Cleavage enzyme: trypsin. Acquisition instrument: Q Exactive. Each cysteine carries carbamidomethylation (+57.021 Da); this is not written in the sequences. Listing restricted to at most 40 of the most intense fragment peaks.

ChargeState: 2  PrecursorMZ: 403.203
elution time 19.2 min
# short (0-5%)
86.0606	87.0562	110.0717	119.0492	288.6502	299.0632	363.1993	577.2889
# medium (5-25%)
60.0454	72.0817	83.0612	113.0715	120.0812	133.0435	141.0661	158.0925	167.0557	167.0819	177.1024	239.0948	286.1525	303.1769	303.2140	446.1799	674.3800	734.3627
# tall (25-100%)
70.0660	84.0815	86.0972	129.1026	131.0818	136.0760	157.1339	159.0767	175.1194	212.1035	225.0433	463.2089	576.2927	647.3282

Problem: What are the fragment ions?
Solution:
- y1 +R, 175.1194
- y2 +Q, 303.1769
- y3 +C, 463.2089
- y4 +L, 576.2927
- y4^2+, 288.6502
- y5 +A, 647.3282
- y6 +S, 734.3627
- b2 +AS, 159.0767
- y1-17, 158.0925
- y2-17, 286.1525
- y3-17, 446.1799
- b2-18, 141.0661
- b3-18, 212.1035
- a2, 131.0818
- imm S, 60.0454
- imm L/I, 86.0972
- imm C(cam), 133.0435

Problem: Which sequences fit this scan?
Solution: ASALCQR
Estimated confidence: very high

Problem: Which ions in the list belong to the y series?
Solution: y1, y2, y3, y4, y5 and y6.